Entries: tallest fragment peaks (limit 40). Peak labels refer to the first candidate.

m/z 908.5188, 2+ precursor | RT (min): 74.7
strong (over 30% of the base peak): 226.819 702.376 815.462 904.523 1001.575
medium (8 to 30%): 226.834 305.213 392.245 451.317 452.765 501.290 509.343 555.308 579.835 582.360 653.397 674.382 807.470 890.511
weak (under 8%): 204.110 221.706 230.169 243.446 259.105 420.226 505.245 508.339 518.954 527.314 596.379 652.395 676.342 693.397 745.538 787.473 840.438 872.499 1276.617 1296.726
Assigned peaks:
mz,ion
451.32,y1
582.36,y2
807.47,y4
904.52,y5
452.77,y5^2
1001.58,y6
501.29,y6^2
392.25,b1
555.31,b2
702.38,b3
815.46,b4
693.40,y3-NH3
527.31,a2
674.38,a3
420.23,internal PPPQ
305.21,tag ion
Sequences that fit:
1. (+304.21)-SYFIPPPQMK(+304.21) | 99%
Precursor mass error: -1.1 ppm | Explained intensity: 60% | Cleavages seen: 8 of 9 | Measured neutral mass: 1815.023 Da | Residues whose order the peaks leave open: P7-Q8

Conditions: Digestion enzyme: trypsin. MS used: Orbitrap Fusion Lumos.